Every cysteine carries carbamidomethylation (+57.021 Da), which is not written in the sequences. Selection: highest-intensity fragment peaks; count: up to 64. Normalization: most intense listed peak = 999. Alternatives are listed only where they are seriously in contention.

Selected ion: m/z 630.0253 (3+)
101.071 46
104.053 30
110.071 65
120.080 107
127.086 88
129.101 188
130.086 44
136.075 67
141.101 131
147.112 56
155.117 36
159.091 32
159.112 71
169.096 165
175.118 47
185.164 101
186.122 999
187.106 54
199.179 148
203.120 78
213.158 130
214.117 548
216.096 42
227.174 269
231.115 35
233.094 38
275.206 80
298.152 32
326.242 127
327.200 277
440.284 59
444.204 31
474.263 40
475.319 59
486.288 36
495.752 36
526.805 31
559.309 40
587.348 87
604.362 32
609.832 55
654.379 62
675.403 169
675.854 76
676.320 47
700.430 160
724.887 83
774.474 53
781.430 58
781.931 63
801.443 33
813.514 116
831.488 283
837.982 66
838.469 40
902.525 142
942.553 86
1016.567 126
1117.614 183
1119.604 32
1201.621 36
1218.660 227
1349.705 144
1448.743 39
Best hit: NVILVMTTNAGVAETVKK
Match confidence: secure
Mods: none
Formula: C82H146N22O26S
Mass error: +2.2 ppm
Explained intensity: 71%
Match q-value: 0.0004
Protein match: ATP-dependent Clp protease, ATP-binding subunit ClpA (VC_1144, Q9KSW2)
Organism: Vibrio cholerae
Order not fixed by the main ion series: N1-V2, T15-V16
Peak annotations:
147.11 → y1+
275.21 → y2+
475.32 → y4+
604.36 → y5+
675.40 → y6+
774.47 → y7+
831.49 → y8+
902.53 → y9+
1016.57 → y10+
1117.61 → y11+
559.31 → y11++
1218.66 → y12+
609.83 → y12++
1349.71 → y13+
724.89 → y14++
781.43 → y15++
214.12 → b2+
327.20 → b3+
440.28 → b4+
129.10 → y1-H2O+
130.09 → y1-NH3+
186.12 → a2+
185.16 → internal VI-CO
199.18 → internal IL-CO
203.12 → internal VM-CO
213.16 → internal VI
216.10 → internal TN
227.17 → internal IL
231.12 → internal VM
233.09 → internal MT
326.24 → internal VIL
104.05 → immonium M
781.93 → y15++ isotope

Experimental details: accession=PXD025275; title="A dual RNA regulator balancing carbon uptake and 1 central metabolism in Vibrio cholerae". The material is from Vibrio cholerae O1 biovar El Tor str. N16961. Experimental condition: material: cell lysate immunoprecipitate; genotype: wild type with empty vector control; treatment: anti-FLAG pull-down; medium: LB; time: mid-log phase. The proteins underwent trypsin digestion. Instrument: Q Exactive Plus; fragmentation: HCD.